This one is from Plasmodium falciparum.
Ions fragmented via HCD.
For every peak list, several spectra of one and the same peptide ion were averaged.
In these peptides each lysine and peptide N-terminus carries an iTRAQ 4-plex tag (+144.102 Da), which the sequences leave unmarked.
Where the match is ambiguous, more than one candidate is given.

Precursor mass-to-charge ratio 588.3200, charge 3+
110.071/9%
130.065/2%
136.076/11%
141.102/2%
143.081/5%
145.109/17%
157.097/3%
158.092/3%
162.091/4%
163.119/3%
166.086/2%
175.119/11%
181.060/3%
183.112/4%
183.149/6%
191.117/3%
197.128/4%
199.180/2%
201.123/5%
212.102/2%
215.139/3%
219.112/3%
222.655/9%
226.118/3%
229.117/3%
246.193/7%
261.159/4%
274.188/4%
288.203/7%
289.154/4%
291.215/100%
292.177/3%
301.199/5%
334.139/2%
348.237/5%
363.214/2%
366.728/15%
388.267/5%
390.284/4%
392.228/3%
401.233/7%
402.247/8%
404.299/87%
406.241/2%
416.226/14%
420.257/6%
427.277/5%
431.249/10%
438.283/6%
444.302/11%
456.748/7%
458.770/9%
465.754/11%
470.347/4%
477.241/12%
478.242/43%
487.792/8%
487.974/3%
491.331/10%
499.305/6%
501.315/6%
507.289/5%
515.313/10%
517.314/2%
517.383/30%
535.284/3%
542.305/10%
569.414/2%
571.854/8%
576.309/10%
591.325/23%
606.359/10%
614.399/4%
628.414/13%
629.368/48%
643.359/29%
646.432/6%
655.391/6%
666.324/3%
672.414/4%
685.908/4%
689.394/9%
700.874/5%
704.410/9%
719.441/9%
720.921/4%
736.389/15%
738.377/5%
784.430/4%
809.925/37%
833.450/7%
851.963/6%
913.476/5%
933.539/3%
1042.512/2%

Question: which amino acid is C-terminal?
Arginine [R].

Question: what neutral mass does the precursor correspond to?
It comes to 1761.938 Da, via (m/z − 1.00728) × 3.

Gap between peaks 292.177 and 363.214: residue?
Delta = 71.037; match: alanine (A) (residue mass 71.037).

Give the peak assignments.
* 175.119 = y1
* 288.203 = y2
* 444.302 = y3
* 222.655 = y3++
* 672.414 = y5
* 401.233 = y6++
* 465.754 = y7++
* 643.359 = y10++
* 700.874 = y11++
* 736.389 = y12++
* 292.177 = b1
* 363.214 = b2
* 478.242 = b3
* 591.325 = b4
* 704.410 = b5
* 833.450 = b6
* 738.377 = b11++
* 158.092 = y1-NH3
* 427.277 = y3-NH3
* 542.305 = y4-NH3
* 655.391 = y5-NH3
* 784.430 = y6-NH3
* 392.228 = y6-H2O++
* 913.476 = y7-NH3
* 456.748 = y7-H2O++
* 1042.512 = y8-NH3
* 145.109 = tag ion

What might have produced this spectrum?
FADLLEEEIDRIR
Match confidence: 99%
Alternative assignments: nothing close

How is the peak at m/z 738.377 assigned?
m/z 738.377: b11++, the first 11 residues (FADLLEEEIDR), charge 2+.

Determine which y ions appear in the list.
y1, y2, y3, y5, y6, y7, y10, y11 and y12.

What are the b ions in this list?
b1, b2, b3, b4, b5, b6 and b11.